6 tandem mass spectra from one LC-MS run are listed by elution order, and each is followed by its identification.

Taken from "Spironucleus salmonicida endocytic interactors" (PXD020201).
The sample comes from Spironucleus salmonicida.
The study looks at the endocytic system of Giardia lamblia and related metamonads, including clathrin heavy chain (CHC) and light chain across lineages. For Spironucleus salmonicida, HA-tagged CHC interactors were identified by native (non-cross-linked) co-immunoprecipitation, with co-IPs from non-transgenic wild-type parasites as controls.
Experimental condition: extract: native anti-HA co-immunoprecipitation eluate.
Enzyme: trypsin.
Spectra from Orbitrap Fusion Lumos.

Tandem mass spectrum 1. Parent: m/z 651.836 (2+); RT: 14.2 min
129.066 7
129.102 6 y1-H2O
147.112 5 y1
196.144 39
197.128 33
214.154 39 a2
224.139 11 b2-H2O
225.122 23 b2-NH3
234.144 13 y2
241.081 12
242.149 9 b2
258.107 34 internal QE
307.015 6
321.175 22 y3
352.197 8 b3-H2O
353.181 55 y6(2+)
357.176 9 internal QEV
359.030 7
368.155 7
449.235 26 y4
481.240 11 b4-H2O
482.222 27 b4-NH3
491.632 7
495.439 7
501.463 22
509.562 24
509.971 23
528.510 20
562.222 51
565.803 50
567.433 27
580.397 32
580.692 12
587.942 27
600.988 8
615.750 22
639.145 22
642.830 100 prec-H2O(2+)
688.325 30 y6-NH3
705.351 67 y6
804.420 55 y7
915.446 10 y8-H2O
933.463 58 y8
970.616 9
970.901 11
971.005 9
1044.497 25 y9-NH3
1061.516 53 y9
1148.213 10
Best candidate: QLQEVQQQSSK [firm]

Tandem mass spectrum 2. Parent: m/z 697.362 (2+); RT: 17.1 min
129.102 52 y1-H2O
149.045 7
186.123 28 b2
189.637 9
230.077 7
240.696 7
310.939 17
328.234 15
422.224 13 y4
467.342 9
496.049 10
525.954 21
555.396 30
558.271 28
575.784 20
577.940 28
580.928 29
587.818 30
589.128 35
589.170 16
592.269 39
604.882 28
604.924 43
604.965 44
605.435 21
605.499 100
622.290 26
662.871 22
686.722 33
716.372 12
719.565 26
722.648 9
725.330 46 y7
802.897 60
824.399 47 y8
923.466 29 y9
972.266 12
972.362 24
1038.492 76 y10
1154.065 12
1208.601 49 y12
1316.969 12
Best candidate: GKGIDVVTSDTSSK [good]

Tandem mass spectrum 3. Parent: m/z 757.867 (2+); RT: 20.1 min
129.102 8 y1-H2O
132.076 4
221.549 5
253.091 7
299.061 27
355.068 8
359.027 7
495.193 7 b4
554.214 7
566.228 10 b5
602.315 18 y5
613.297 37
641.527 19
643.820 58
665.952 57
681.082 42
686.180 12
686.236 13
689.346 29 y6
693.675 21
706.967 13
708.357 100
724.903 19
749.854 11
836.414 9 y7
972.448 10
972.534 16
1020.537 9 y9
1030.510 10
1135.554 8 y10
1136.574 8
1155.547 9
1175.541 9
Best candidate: NQHDALFSPEQTK [good]

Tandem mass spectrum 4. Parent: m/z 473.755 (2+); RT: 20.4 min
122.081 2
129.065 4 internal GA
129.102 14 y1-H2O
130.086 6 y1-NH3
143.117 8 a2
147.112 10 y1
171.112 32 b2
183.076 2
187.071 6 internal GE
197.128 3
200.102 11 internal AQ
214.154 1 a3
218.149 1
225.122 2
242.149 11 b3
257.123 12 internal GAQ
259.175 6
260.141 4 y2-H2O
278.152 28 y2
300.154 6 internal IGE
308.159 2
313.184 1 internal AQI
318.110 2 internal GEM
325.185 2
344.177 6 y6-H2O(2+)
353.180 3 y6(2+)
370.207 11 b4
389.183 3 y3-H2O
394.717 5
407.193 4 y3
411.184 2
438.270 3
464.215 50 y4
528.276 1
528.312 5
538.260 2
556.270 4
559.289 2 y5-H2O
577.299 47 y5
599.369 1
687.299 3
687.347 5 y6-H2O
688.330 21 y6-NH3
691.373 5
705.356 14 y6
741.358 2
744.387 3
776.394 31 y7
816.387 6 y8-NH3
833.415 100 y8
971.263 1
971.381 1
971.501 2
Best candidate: LGAQIGEMK [firm]

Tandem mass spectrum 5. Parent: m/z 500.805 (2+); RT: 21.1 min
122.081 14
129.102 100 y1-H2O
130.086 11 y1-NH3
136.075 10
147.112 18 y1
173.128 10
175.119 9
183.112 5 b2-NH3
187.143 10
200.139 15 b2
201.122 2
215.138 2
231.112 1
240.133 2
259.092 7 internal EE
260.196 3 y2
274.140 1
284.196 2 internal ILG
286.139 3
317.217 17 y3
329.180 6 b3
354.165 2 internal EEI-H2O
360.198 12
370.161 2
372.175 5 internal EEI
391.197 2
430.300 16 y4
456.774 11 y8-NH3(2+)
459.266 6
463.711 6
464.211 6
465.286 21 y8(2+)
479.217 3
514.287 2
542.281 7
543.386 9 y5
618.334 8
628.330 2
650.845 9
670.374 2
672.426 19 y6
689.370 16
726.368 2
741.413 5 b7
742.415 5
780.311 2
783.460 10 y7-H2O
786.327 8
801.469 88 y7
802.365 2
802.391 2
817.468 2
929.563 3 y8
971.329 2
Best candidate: AKEEILGIK [firm]

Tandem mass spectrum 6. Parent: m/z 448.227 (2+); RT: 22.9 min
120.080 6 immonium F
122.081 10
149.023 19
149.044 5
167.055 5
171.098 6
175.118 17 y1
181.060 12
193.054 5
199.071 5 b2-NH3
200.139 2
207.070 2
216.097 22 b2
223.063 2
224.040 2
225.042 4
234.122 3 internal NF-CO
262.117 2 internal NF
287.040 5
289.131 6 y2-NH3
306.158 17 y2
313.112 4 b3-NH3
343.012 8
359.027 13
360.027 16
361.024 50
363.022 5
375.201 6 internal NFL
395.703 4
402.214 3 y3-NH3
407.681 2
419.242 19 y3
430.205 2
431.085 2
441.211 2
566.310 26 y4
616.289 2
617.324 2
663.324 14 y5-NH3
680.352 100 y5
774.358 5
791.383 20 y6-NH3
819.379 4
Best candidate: SQNFLMR [firm]